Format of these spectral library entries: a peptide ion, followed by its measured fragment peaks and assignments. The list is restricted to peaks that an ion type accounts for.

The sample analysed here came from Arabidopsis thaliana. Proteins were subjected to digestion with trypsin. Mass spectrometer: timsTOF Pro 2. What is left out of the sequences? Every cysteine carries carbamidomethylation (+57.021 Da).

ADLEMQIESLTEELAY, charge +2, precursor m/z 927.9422
#1 330.166 -- 10.6 "int(IES)"
#2 429.200 -- 27.4 "b4"
#3 495.253 -- 7.4 "y4"
#4 560.236 -- 14.8 "b5"
#5 671.267 -- 13.0 "b6-NH3"
#6 688.298 -- 100.0 "b6"
#7 725.335 -- 14.7 "y6"
#8 801.384 -- 62.2 "b7"
#9 930.410 -- 18.5 "b8"
#10 999.442 -- 8.3 "b9-H2O"
#11 1054.482 -- 8.5 "y9"
#12 1342.619 -- 39.0 "b12-H2O"
#13 1489.665 -- 17.2 "b13"
Confidence in the match: confident, 99%

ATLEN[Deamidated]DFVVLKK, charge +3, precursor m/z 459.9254
#1 263.101 -- 15.7 "int(DF)"
#2 268.169 -- 8.2 "b3-H2O"
#3 454.255 -- 36.1 "prec-NH3^3+"
#4 482.278 -- 24.5 "y8^2+"
#5 487.359 -- 74.3 "y4"
#6 537.792 -- 15.5 "y9-H2O^2+"
#7 538.293 -- 50.6 "y9-NH3^2+"
#8 546.798 -- 47.2 "y9^2+"
#9 653.859 -- 21.9 "y11^2+"
#10 733.502 -- 30.9 "y6"
#11 963.551 -- 17.7 "y8"
#12 1086.547 -- 3.5 "b10-NH3"
#13 1092.591 -- 21.0 "y9"
#14 1205.681 -- 100.0 "y10"
Confidence in the match: confident, 98%